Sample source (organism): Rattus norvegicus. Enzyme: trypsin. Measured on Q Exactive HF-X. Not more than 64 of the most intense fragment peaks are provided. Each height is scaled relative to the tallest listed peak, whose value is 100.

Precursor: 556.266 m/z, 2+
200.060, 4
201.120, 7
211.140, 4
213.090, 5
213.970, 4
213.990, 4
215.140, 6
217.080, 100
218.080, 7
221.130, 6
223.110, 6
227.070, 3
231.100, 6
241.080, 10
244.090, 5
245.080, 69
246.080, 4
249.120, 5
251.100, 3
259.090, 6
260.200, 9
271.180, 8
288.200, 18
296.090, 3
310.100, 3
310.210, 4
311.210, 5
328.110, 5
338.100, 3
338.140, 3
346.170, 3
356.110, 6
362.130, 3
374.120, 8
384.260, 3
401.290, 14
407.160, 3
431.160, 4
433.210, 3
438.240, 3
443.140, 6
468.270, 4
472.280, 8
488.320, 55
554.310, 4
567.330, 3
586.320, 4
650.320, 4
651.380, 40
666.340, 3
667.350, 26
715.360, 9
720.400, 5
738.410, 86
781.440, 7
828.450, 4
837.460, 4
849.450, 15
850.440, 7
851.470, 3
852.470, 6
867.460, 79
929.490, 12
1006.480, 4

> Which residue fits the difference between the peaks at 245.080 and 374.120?
A gap of 129.040 fits glutamate (E), residue mass 129.043.

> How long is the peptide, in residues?
The peptide is 9 residues long.

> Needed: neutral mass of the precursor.
First m/z − 1.00728, then × 2: 1110.517 Da.

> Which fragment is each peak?
288.200  y2 +LR
401.290  y3 +L
488.320  y4 +S
651.380  y5 +Y
738.410  y6 +S
867.460  y7 +E
245.080  b2 +DE
374.120  b3 +E
271.180  y2-NH3
384.260  y3-NH3
720.400  y6-H2O
849.450  y7-H2O
850.440  y7-NH3
227.070  b2-H2O
356.110  b3-H2O
443.140  b4-H2O
217.080  a2

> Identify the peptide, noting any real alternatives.
DEESYSLLR
Estimated confidence: 99%

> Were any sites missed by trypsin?
There are none.

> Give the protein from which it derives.
Translocon-associated protein subunit delta (Ssr4, Q07984), residues 108 to 116.